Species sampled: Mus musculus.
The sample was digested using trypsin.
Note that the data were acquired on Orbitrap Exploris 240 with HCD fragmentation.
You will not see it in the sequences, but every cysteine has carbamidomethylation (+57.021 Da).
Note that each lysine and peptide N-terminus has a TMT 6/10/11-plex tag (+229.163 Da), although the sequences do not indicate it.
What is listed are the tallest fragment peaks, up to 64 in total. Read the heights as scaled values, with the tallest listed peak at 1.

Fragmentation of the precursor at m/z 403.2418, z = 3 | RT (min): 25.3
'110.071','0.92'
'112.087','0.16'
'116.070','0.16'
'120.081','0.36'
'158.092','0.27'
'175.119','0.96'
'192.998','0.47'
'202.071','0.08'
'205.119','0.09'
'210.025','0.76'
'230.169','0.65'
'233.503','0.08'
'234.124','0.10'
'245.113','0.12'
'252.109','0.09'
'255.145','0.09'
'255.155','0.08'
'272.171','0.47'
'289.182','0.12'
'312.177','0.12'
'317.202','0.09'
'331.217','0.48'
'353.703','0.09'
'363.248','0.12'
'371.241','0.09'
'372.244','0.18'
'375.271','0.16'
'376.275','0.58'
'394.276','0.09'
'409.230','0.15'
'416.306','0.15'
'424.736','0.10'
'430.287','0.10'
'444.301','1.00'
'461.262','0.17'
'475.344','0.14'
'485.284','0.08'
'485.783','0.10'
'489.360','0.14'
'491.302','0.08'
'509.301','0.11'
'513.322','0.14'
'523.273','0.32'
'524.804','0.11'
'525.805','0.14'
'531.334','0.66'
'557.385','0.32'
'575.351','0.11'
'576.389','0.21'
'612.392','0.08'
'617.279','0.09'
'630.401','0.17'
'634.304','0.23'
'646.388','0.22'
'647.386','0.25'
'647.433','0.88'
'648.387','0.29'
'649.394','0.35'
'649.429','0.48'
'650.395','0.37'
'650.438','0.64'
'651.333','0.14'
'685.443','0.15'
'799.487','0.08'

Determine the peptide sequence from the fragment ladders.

Precursor m/z = 403.2418, charge = 3+, neutral mass = 1206.704 Da.

y ladder as read from the C-terminus, with water plus a proton (19.018) as the base:
y1 175.119: +156.101 = R
y2 272.171: +97.052 = P
y3 409.230: +137.059 = H
y4 523.273: +114.043 = N
y5 651.333: +128.060 = Q
From the last y ion up to MH+: 556.38 = a stretch that the mass alone does not identify

Beginning at a proton (1.007), read the b ions from the N-terminus:
b1 331.217: +330.210 = T with the terminal +229.16
b2 444.301: +113.084 = L/I
b3 557.385: +113.084 = L/I
b4 685.443: +128.058 = Q
b5 799.487: +114.044 = N
(MH+ - H2O) less the final b ion: 390.21 = a stretch that the mass alone does not identify

TLLQNHPR is the matched peptide, and its calculated mass is 1206.704 Da. The mass differences alone cannot distinguish L from I.

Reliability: 0.99
Interpreted peaks: 110.071 -> immonium H; 112.087 -> immonium R-NH3; 158.092 -> y1-NH3; 175.119 -> y1; 205.119 -> y3^2+; 230.169 -> tag ion; 255.145 -> y2-NH3; 272.171 -> y2; 331.217 -> b1; 409.230 -> y3; 416.306 -> a2; 444.301 -> b2; 523.273 -> y4; 557.385 -> b3; 634.304 -> y5-NH3; 651.333 -> y5; 685.443 -> b4; 799.487 -> b5